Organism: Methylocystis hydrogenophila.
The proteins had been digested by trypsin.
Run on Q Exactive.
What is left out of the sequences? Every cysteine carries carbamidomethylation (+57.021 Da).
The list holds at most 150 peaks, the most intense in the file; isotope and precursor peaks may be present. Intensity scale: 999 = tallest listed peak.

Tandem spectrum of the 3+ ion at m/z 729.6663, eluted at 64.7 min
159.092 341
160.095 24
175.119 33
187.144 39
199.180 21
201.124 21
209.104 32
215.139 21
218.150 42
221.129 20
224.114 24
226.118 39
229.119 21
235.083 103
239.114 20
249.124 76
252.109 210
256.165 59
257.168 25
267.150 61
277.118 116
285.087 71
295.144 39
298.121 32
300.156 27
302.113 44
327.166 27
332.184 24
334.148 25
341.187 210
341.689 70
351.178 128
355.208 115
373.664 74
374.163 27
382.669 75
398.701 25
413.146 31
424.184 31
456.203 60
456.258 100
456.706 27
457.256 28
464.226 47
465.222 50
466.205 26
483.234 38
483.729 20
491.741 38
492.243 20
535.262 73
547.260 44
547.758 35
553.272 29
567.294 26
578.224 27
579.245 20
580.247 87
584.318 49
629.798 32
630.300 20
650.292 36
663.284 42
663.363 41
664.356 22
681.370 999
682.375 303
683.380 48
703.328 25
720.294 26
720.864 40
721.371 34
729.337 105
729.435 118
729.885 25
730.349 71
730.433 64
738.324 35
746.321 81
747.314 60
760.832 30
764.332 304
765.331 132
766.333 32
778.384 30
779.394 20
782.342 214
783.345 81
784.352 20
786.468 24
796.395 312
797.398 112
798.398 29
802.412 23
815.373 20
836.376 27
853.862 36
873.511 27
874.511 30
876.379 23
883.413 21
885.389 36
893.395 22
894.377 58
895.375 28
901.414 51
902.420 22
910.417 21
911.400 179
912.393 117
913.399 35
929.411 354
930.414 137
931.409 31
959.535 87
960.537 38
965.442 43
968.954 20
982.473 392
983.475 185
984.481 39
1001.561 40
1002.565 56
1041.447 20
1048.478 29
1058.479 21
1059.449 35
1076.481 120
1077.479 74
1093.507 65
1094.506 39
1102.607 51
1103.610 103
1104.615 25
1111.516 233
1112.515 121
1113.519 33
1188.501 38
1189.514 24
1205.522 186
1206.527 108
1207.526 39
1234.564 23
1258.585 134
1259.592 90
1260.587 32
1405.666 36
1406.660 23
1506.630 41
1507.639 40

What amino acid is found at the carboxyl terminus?
Lysine, symbol K.

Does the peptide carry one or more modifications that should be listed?
No, none.

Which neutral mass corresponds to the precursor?
Applying (m/z − 1.00728) × 3 yields 2185.977 Da.

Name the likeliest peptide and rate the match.
NHVNDTTFFEWDPQTHAK
How sure: secure, 99%

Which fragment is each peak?
681.370: y6+; 982.473: y8+; 929.411: b8+; 159.092: Imm-W; 796.395: y7+; 764.332: b7-H2O+; 682.375: y6+ iso1; 1111.516: y9+; 782.342: b7+; 252.109: b2+; 341.187: y6++; 1205.522: b10+; 983.475: y8+ iso1; 911.400: b8-H2O+; 930.414: b8+ iso1; 1258.585: y10+; 765.331: b7-H2O+ iso1; 351.178: b3+; 1112.515: y9+ iso1; 1076.481: b9+; 277.118: internal FE; 355.208: y3+; 797.398: y7+ iso1; 1206.527: b10+ iso1; 235.083: b2-NH3+; 456.258: y4+; 1259.592: y10+ iso1; 580.247: b5+; 783.345: b7+ iso1; 249.124: internal TF; 382.669: b7-H2O++; 1077.479: b9+ iso1; 535.262: internal PQTHA; 341.689: y6++ iso1; 1093.507: y9-H2O+; 267.150: internal FF-CO; 456.203: b8-H2O++; 901.414: a8+; 465.222: b4+; 584.318: y5+; 683.380: y6+ iso2; 464.226: internal PQTH; 547.260: y9-H2O++; 302.113: internal WD; 965.442: y8-NH3+; 663.284: b6-H2O+; 218.150: y2+; 1506.630: b12+; 663.363: y6-H2O+; 1507.639: b12+ iso1; 984.481: y8+ iso2; 1094.506: y9-H2O+ iso1; 295.144: internal FF; 226.118: internal PQ; 1207.526: b10+ iso2; 491.741: y8++; 1188.501: b10-NH3+; 1405.666: y11+; 547.758: y9-H2O++ iso1; 1059.449: b9-NH3+; 1113.519: y9+ iso2; 629.798: y10++; 209.104: internal HA; 766.333: b7-H2O+ iso2; 1260.587: y10+ iso2; 424.184: internal FFE; 931.409: b8+ iso2; 778.384: y7-H2O+; 798.398: y7+ iso2; 1048.478: a9+; 578.224: internal FEWD; 327.166: internal PQT; 456.706: b8-H2O++ iso1; 466.205: internal HVND; 567.294: y5-NH3+; 334.148: b3-NH3+; 398.701: y7++; 703.328: y11++; 1189.514: b10-NH3+ iso1; 332.184: y6-H2O++; 160.095: Imm-W iso1; 224.114: a2+; 1406.660: y11+ iso1; 902.420: a8+ iso1; 201.124: y2-NH3+; 1058.479: b9-H2O+; 492.243: y8++ iso1; 784.352: b7+ iso2; 239.114: internal TH; 630.300: y10++ iso1; 221.129: internal TF-CO